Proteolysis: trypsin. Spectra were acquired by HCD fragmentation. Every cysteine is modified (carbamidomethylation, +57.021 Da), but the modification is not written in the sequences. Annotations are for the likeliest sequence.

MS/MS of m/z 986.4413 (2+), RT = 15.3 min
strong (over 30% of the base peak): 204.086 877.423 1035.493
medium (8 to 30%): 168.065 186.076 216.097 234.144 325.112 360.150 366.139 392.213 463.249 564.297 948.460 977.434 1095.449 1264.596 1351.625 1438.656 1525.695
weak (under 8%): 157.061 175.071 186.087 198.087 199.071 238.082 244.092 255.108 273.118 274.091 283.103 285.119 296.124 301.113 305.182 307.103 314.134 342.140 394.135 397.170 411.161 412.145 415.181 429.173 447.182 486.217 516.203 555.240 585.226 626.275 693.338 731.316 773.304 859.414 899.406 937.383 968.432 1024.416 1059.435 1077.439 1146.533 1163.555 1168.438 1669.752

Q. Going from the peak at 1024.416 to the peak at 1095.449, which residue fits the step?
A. The gap is 71.033, which matches alanine (A), residue mass 71.037.

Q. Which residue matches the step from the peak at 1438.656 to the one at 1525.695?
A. The separation is 87.039, consistent with serine (S) at residue mass 87.032.

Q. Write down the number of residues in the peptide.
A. Its length is 21 residues.

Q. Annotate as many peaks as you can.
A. 234.144 -> y2, 305.182 -> y3, 392.213 -> y4, 463.249 -> y5, 564.297 -> y6, 693.338 -> y7, 877.423 -> y9, 948.460 -> y10, 1035.493 -> y11, 1163.555 -> y12, 1264.596 -> y13, 1351.625 -> y14, 1438.656 -> y15, 1525.695 -> y16, 1669.752 -> y18, 899.406 -> y19(2+), 175.071 -> b2, 360.150 -> b4, 447.182 -> b5, 937.383 -> b10, 1024.416 -> b11, 1095.449 -> b12, 859.414 -> y9-H2O, 1146.533 -> y12-NH3, 157.061 -> b2-H2O, 285.119 -> b3-H2O, 342.140 -> b4-H2O, 429.173 -> b5-H2O, 516.203 -> b6-H2O, 1077.439 -> b12-H2O, 977.434 -> prec-H2O(2+), 186.087 -> int QG, 198.087 -> int SQ-H2O, 216.097 -> int SQ, 255.108 -> int SQG-H2O, 273.118 -> int SQG, 296.124 -> int PSE-H2O, 314.134 -> int PSE, 415.181 -> int PSET, 486.217 -> int PSETA

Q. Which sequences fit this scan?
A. SSQGSSSSTQSAPSETASASK
Confidence in the match: 99%
Alternative assignments: n/a

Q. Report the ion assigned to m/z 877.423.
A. The peak at m/z 877.423 is y9: the last 9 residues (PSETASASK), charge 1+.

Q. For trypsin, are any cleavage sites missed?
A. Zero.

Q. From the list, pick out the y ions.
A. y2, y3, y4, y5, y6, y7, y9, y10, y11, y12, y13, y14, y15, y16, y18 and y19.

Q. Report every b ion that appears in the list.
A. b2, b4, b5, b10, b11 and b12.